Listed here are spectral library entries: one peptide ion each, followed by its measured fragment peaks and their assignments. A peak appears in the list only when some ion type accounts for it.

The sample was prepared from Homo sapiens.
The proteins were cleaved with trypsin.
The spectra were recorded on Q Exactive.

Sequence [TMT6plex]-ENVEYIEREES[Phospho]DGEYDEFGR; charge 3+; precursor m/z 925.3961
112.087,"12.6" imm. R-17
120.081,"29.4" imm. F
136.076,"46.4" imm. Y
157.108,"7.9" y1-18
158.092,"26.1" y1-17
175.119,"54.0" y1
215.113,"16.2" y2-17
230.170,"100.0" intact tag
245.076,"8.2" internal DE
359.212,"25.6" b1
362.182,"7.9" y3-17
379.208,"42.2" y3
473.256,"21.5" b2
490.241,"8.6" y4-18
508.250,"51.8" y4
544.329,"13.8" a3
572.324,"18.5" b3
623.280,"11.1" y5
701.364,"52.2" b4
786.341,"12.1" y6
836.436,"10.7" a5
864.430,"34.6" b5
945.930,"6.9" b14-98^2
972.404,"41.1" y8
977.509,"6.9" b6
1106.554,"9.4" b7
How sure: 0.99

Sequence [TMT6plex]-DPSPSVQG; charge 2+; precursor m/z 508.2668
157.097,"7.7" internal PS-28
167.081,"14.0" internal PS-18
185.092,"9.9" internal PS
186.087,"46.0" y2-18
187.071,"37.9" y2-17
204.097,"10.6" y2
228.133,"3.5" internal VQ
230.170,"69.3" intact tag
345.196,"100.0" b1
442.249,"14.6" b2
501.286,"27.3" a3
511.270,"18.8" b3-18
529.281,"72.3" b3
608.325,"2.0" b4-18
626.333,"3.6" b4
685.370,"39.3" a5
695.354,"57.2" b5-18
713.365,"51.5" b5
784.438,"16.7" a6
812.432,"2.7" b6
How sure: 0.99

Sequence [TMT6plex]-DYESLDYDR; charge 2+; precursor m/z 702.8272
112.086,"11.5" imm. R-17
136.075,"61.5" imm. Y
158.092,"15.9" y1-17
175.119,"100.0" y1
229.118,"6.6" internal LD
230.169,"61.0" intact tag
251.101,"16.3" internal DY-28
273.118,"13.0" y2-17
279.096,"9.0" internal DY
345.196,"36.8" b1
453.208,"40.8" y3
480.264,"8.5" a2
508.260,"15.2" b2
609.309,"10.1" a3
637.302,"18.2" b3
696.339,"9.0" a4
706.322,"10.4" b4-18
724.333,"34.3" b4
768.351,"8.2" y6
837.420,"6.0" b5
952.441,"31.0" b6
1060.456,"18.5" y8
How sure: 0.99